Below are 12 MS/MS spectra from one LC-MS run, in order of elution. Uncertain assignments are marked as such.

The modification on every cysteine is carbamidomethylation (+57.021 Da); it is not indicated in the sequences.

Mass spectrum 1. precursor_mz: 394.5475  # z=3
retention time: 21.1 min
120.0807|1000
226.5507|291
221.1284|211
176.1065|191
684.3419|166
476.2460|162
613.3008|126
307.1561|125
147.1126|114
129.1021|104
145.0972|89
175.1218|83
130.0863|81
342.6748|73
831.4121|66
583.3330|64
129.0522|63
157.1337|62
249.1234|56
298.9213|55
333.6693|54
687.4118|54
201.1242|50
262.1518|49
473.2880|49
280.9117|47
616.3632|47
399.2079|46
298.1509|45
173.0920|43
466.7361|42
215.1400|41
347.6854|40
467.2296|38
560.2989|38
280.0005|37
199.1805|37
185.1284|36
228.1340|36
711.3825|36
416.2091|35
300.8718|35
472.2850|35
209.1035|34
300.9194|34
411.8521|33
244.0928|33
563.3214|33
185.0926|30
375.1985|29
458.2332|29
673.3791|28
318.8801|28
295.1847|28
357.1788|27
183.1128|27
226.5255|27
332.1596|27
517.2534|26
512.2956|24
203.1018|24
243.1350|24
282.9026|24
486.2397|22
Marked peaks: y1 +R 175.1218 | y2 +S 262.1518 | y3 +H 399.2079 | y4 +L 512.2956 | y5 +A 583.3330 | b2 +LE 243.1350 | y6-NH3++ 347.6854 | a2 215.1400
Sequence: LEEVQALHSR (strong)
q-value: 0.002
Stretches of unproven order: L1-E2, E3-Q5

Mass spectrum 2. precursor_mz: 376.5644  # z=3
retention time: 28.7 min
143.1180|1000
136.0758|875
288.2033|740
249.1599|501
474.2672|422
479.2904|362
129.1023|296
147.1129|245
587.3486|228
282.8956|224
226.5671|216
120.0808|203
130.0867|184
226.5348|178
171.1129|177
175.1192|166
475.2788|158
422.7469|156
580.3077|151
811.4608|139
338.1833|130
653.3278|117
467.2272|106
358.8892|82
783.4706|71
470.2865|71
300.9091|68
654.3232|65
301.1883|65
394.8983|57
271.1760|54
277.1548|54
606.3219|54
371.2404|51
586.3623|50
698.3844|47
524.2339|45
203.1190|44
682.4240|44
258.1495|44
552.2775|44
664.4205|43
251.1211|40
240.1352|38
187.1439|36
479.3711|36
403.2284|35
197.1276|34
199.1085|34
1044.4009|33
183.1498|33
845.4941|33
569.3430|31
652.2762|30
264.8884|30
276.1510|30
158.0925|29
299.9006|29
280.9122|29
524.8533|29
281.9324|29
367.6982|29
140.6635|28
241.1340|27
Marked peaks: y1 +K 147.1129 | y2 +E 276.1510 | y5 +PLT 587.3486 | y7++ +TR 422.7469 | y8++ +L 479.2904 | b2 +GL 171.1129 | b5++ +LTR 271.1760 | y1-H2O 129.1023 | y1-NH3 130.0867 | y2-H2O 258.1495 | y8-H2O++ 470.2865 | a2 143.1180 | int. LTR 371.2404
Sequence: GLLTRPLTEK (very strong)
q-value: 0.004
Stretches of unproven order: G1-L2, T4-R5, P6-T8

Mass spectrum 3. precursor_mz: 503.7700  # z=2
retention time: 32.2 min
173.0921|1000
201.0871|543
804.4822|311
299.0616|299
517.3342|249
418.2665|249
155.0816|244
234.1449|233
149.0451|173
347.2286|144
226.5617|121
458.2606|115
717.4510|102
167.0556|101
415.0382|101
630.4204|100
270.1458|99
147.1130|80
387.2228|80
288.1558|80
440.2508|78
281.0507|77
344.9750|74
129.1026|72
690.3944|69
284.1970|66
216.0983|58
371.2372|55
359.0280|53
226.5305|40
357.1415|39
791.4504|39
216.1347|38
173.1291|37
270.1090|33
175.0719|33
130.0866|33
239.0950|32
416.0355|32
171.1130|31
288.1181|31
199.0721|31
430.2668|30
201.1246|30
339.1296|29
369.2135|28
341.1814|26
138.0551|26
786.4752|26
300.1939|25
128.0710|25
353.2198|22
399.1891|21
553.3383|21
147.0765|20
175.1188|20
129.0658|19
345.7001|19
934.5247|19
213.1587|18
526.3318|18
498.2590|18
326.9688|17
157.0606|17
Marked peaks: y1 +R 175.1188 | y6 690.3944 | y6++ 345.7001 | y7 +T 791.4504 | b2 +SQ 216.0983 | y7-H2O++ 387.2228 | b2-NH3 199.0721
Sequence: SQTPSFIAR (strong)
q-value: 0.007
Stretches of unproven order: S1-Q2, P4-A8
Likely co-fragmented peptide: AESSIVALSK (2+), giving y1 147.1130 | b2 201.0871 | y2 234.1449 | b3 288.1181 | y3 347.2286 | y4 418.2665 | y5 517.3342 | y6 630.4204 | y7 717.4510 | y8 804.4822

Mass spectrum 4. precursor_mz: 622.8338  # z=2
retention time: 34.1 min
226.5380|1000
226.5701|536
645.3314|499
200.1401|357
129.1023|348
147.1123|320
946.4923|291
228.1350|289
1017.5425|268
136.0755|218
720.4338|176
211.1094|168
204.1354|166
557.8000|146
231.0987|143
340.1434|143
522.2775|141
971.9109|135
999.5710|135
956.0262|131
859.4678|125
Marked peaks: y7 645.3314 | y9 +TL 859.4678 | y10 +S 946.4923 | y11 +A 1017.5425 | b2 +NL 228.1350 | b2-NH3 211.1094 | a2 200.1401
Sequence: NLASTLPGGTGTR (strong)
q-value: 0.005
Stretches of unproven order: N1-L2, T5-L6, P7-R13

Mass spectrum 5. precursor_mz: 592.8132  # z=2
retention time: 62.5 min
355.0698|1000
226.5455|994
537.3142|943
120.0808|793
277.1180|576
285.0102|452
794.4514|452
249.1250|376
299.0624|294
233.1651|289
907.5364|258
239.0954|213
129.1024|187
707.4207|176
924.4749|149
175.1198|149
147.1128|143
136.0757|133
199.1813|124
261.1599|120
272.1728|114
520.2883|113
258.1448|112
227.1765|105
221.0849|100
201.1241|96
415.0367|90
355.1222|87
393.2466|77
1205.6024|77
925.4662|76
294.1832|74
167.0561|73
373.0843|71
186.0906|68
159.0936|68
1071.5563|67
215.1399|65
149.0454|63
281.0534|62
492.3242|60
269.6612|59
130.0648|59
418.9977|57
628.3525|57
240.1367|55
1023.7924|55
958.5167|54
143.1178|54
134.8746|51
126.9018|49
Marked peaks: y1 +K 147.1128 | y2 +F 294.1832 | y3 +V 393.2466 | y4 +V 492.3242 | y8 924.4749 | y9 +F 1071.5563 | b2 +IF 261.1599 | y1-H2O 129.1024 | a2 233.1651 | immonium F 120.0808
Sequence: IFETSDVVFK (very strong)
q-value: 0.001
Stretches of unproven order: E3-D6

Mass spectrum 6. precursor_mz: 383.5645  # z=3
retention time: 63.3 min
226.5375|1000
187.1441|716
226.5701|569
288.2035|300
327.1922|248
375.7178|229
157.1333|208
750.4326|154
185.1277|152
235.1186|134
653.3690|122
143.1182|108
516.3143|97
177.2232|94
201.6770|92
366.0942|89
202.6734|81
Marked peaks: y2 +LR 288.2035 | y4 +LD 516.3143 | y5 +H 653.3690 | y5++ 327.1922 | y6 +P 750.4326 | y6++ 375.7178 | a2 187.1441 | int. LA-CO 157.1333 | int. LA 185.1277 | int. PH 235.1186
Sequence: TLALPHLDLR (weak); alternatively TLALPHIDLR (very weak)
These differ only by I and L, which have the same mass.

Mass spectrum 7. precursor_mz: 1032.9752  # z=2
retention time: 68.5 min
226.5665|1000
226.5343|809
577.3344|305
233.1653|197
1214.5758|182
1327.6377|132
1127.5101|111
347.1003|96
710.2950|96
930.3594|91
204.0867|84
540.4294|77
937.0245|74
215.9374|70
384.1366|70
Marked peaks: y5 577.3344 | y11 1214.5758 | y12 +I 1327.6377 | a2 233.1653 | int. ECG 347.1003
Sequence: FIECGMISGYNSEPYAVK (weak)

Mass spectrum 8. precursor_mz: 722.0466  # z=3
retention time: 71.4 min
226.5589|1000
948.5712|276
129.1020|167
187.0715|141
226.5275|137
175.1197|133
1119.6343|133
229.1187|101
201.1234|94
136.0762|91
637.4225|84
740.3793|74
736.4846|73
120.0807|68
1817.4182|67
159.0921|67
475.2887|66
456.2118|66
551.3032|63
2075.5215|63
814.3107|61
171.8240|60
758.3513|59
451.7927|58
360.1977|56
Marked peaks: y1 +R 175.1197 | y5 637.4225 | y6 +V 736.4846 | y8 +PD 948.5712 | y10 +GN 1119.6343 | b2 +EG 187.0715 | y10-H2O++ 551.3032 | b5-H2O 456.2118
Sequence: EGLSSIVETEGNPDVHVILR (strong)
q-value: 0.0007
Stretches of unproven order: E1-G2, L3-E10, G11-N12, P13-D14, H16-L19

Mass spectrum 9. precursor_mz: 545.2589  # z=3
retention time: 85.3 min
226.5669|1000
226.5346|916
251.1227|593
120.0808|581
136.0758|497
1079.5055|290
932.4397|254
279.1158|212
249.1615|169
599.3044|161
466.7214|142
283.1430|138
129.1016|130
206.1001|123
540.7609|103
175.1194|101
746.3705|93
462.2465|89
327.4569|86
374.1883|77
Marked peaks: y1 +R 175.1194 | y3 +TW 462.2465 | y4 +H 599.3044 | y5 +F 746.3705 | y7 +GE 932.4397 | y7++ 466.7214 | y8 +F 1079.5055 | b2 +MF 279.1158 | b3-H2O 374.1883 | a2 251.1227 | immonium F 120.0808 | immonium Y 136.0758
Sequence: MFLYFGEFHTWR (very strong)
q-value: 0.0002
Stretches of unproven order: M1-F2, L3-Y4, G6-E7, T10-W11

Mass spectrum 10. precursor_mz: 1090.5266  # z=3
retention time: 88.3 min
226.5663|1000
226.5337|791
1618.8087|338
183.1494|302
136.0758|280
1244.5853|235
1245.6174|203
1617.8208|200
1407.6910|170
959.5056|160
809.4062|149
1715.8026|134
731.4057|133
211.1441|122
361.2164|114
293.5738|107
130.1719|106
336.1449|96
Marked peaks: y3 +SVR 361.2164 | y6 +EQL 731.4057 | y8 +ID 959.5056 | y12 1407.6910 | y14 +PI 1617.8208 | y14++ 809.4062 | immonium Y 136.0758
Sequence: DWNKNNTTSYLDLSPIYGNNIDEQLSVR (weak)

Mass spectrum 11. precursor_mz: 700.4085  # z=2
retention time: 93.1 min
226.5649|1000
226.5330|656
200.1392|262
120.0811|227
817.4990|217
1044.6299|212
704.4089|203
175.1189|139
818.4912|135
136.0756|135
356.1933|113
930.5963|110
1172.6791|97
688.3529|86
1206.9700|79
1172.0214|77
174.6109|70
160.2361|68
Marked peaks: y1 +R 175.1189 | y6 704.4089 | y7 +L 817.4990 | y8 +L 930.5963 | y9 +N 1044.6299 | y10 +Q 1172.6791 | b3 +NLQ 356.1933 | a2 200.1392
Sequence: NLQNLLMLTAIR (very strong)
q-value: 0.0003
Stretches of unproven order: N1-L2, M7-I11

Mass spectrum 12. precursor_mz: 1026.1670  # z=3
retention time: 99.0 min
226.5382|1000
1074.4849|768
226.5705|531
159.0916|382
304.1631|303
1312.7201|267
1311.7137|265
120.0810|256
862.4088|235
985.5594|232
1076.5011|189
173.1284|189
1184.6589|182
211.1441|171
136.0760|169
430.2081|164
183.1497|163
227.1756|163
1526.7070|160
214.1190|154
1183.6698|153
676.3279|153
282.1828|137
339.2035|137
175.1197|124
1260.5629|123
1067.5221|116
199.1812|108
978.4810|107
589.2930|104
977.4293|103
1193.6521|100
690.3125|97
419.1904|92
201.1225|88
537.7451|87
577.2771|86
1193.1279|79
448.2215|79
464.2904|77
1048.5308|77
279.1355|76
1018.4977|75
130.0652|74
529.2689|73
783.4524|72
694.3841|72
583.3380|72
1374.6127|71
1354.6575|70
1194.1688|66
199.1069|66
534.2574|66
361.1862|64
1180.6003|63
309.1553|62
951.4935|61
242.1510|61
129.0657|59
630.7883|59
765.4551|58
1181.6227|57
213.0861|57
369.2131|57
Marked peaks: y1 +R 175.1197 | y2 +E 304.1631 | y3 +D 419.1904 | y5 +GI 589.2930 | y6 +S 676.3279 | y7 +W 862.4088 | y8 +D 977.4293 | y9 +P 1074.4849 | y9++ 537.7451 | y10 +W 1260.5629 | y10++ 630.7883 | y11 +N 1374.6127 | b2 +SL 201.1225 | b8 783.4524 | b5-H2O 464.2904 | b8-H2O 765.4551 | a2 173.1284 | int. PLA 282.1828 | int. PLAS 369.2131 | immonium F 120.0810 | immonium W 159.0916
Sequence: SLPLASTLLSFSIEQDNWPDWSGIDER (strong)
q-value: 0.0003
Stretches of unproven order: S1-L2, P3-L8, L9-D16, G23-I24

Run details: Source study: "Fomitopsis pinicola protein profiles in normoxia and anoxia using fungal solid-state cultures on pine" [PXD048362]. The sample material stems from Fomitopsis pinicola. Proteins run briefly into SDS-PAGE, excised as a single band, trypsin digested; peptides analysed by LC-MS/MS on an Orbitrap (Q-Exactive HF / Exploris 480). Digestion was done with trypsin. The data come from Orbitrap Exploris 480.